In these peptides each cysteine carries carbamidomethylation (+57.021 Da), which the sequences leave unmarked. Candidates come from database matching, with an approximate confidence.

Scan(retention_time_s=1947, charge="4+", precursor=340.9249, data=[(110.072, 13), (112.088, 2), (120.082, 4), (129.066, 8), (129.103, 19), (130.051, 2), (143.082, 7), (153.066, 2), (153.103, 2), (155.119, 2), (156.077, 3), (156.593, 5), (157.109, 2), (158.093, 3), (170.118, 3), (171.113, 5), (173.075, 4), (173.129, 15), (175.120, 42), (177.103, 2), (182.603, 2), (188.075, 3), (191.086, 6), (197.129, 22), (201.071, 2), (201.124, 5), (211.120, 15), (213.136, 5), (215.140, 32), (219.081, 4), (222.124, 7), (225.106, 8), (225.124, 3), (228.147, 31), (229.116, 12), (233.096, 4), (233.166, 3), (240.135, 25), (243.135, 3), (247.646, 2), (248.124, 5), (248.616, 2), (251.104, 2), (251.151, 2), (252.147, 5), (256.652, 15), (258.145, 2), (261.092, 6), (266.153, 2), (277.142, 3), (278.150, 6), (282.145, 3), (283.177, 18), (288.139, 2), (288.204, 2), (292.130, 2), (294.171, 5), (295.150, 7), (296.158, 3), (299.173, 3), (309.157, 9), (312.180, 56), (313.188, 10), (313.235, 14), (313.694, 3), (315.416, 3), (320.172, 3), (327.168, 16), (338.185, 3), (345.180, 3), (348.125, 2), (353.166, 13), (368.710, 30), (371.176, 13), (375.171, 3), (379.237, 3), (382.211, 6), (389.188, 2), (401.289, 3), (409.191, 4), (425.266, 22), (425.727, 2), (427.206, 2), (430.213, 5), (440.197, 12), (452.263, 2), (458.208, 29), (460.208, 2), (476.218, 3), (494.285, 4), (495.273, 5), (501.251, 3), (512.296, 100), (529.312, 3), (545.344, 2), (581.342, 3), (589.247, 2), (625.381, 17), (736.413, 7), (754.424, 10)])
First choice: EKMSMEISIHR
Est. probability: 99%
Could also be: none
Calculated monoisotopic mass: 1359.6639 Da; Error: +4.8 ppm; Explained intensity: 61%; Protein match: Serine/threonine-protein kinase PLK1 (PLK1, P53350); Protein's organism: Homo sapiens
Peak identities:
immonium H 110.072
immonium R-NH3 112.088
y2++ 156.593
y1-H2O 157.109
y1-NH3 158.093
int. IS-CO 173.129
y1 175.120
int. MS-CO 191.086
int. MS-H2O 201.071
int. IS 201.124
y3++ 213.136
int. EI-CO 215.140
int. MS 219.081
int. EI-H2O 225.124
int. ME-CO 233.096
b2-H2O 240.135
int. EI 243.135
y4-H2O++ 247.646
int. IH 251.151
y6+++ 252.147
y4++ 256.652
b2 258.145
int. ME 261.092
y2-H2O 294.171
y2-NH3 295.150
y2 312.180
int. SIH-H2O 320.172
int. SIH 338.185
int. SME 348.125
y6-H2O++ 368.710
b3-H2O 371.176
b3 389.188
y3 425.266
b4-H2O 458.208
b4 476.218
y4-H2O 494.285
y4-NH3 495.273
y4 512.296
b5-H2O 589.247
y5 625.381
y6-H2O 736.413
y6 754.424

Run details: The sample was obtained from Homo sapiens. Proteolytic enzyme: trypsin. The data were collected using HCD fragmentation.